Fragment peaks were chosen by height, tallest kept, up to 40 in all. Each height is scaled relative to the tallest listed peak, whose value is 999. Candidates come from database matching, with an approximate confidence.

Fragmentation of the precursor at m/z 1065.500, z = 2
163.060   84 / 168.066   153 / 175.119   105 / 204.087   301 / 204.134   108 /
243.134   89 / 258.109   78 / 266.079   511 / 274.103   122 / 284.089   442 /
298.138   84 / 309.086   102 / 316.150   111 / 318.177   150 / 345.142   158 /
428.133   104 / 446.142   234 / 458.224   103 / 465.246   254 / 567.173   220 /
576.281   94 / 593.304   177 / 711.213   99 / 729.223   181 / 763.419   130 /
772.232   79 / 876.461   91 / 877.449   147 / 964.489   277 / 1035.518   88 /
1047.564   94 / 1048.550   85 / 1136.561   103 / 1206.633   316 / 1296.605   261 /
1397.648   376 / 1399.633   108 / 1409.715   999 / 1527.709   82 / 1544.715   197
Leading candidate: LSDAAQFTC(+57.02)TASNGLQFNGK
P(correct): 99%
Alternative assignments: none
Modifications: carbamidomethylation on C9; Formula: C90H140N26O32S; Intensity explained: 39%; Bonds covered: 13 of 19; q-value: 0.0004; Protein's organism: Nematostella vectensis
Labelled peaks:
163.060   84 "?" / 168.066   153 "?" / 175.119   105 "?" / 204.087   301 "?" / 204.134   108 "y2" /
243.134   89 "?" / 258.109   78 "internal DAA" / 266.079   511 "?" / 274.103   122 "internal SDA" / 284.089   442 "?" /
298.138   84 "b3-H2O" / 309.086   102 "?" / 316.150   111 "b3" / 318.177   150 "y3" / 345.142   158 "internal SDAA" /
428.133   104 "?" / 446.142   234 "?" / 458.224   103 "b5" / 465.246   254 "y4" / 567.173   220 "?" /
576.281   94 "y5-NH3" / 593.304   177 "y5" / 711.213   99 "?" / 729.223   181 "?" / 763.419   130 "?" /
772.232   79 "?" / 876.461   91 "?" / 877.449   147 "y8" / 964.489   277 "y9" / 1035.518   88 "y10" /
1047.564   94 "?" / 1048.550   85 "?" / 1136.561   103 "y11" / 1206.633   316 "?" / 1296.605   261 "y12" /
1397.648   376 "y13" / 1399.633   108 "?" / 1409.715   999 "?" / 1527.709   82 "?" / 1544.715   197 "y14"

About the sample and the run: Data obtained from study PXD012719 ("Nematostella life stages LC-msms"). Species sampled: Nematostella vectensis. Digest: trypsin. MS/MS acquired on Q Exactive. Where isotope peaks gave a fragment's charge, it was converted to its singly charged m/z.